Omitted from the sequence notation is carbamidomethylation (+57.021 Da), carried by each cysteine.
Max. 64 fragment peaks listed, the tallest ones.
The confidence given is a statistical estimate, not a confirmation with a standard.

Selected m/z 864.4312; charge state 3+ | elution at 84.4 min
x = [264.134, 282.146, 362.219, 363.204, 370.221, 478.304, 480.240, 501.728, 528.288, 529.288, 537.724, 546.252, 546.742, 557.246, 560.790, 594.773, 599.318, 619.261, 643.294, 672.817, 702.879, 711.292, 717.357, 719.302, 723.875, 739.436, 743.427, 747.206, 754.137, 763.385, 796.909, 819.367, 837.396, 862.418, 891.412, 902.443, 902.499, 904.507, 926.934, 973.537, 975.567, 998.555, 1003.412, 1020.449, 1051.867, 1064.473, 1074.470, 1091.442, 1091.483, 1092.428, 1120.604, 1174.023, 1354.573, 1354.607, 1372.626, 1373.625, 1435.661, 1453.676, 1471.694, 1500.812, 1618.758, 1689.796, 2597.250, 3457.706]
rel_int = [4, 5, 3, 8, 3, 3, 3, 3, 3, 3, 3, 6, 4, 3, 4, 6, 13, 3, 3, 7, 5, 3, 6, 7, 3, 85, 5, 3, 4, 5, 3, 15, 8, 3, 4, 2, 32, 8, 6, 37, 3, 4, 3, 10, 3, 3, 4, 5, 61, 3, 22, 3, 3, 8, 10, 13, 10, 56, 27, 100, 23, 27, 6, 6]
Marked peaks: 1500.812 y14+, 739.436 y7+, 1091.483 b10+, 1453.676 b14-H2O+, 973.537 y9+, 902.499 y8+, 1689.796 b16+, 1471.694 b14+, 1618.758 b15+, 1120.604 y10+, 819.367 b7+, 1373.625 b13+ isotope, 599.318 int PPSVFA, 1020.449 b9+, 1372.626 b13+, 1354.607 b13-H2O+, 282.146 int PPS, 264.134 int PPS-H2O, 1003.412 b9-NH3+, 370.221 y7++, 478.304 int PPALV
Candidates, best first:
1) MPNVDYVSNAPPSVFAYPPALVDK [probable, 90%]
Chemical formula: C120H179N27O35S; Theoretical neutral mass: 2590.2778 Da; Intensity explained: 75%; Backbone bonds with an ion: 8 of 23; Residues the ladder does not order: M1-V7, S8-N9, P11-S13, P18-K24

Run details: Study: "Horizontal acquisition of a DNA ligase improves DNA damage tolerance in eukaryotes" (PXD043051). The sample analysed here came from Adineta vaga. Conditions of this sample: material: whole animal soluble protein extract. Proteins were digested with trypsin. MS/MS acquired on timsTOF Pro.